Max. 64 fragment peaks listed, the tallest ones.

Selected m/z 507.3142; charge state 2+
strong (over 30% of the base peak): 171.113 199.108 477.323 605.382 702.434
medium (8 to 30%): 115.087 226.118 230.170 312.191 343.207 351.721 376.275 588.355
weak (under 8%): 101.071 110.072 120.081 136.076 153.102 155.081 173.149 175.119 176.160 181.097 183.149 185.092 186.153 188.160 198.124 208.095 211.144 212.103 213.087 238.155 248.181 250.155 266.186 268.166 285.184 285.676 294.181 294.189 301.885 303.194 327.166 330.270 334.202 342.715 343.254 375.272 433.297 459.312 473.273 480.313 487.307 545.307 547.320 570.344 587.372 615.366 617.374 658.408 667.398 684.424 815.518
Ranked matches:
1) TPIPQTK(tmt) (near certain)
Modified residues: a TMT 6/10/11-plex tag on K7; Formula: C43[13C]4H81N10[15N]O13; Bonds covered: 5 of 6; Order taken from the database: T1-P2
Annotation:
101.071: imm. Q
171.113: a2
181.097: b2-18
183.149: internal-PI-28
198.124: internal-PQ-28
199.108: b2
211.144: internal-PI
226.118: internal-PQ
230.170: cleaved tag
294.181: b3-18
312.191: b3
327.166: internal-PQT
342.715: y4-18^2
343.207: y4-17^2
351.721: y4^2
376.275: y1
459.312: y2-18
477.323: y2
587.372: y3-18
588.355: y3-17
605.382: y3
684.424: y4-18
702.434: y4
815.518: y5

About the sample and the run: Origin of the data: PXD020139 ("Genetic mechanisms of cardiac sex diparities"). This one is from Mus musculus. Sample details: material: heart; mixed conditions: sexes and strains or genotypes in one TMT set; fraction: 3. The sample was digested using trypsin. Spectra were recorded on Q Exactive HF using HCD fragmentation.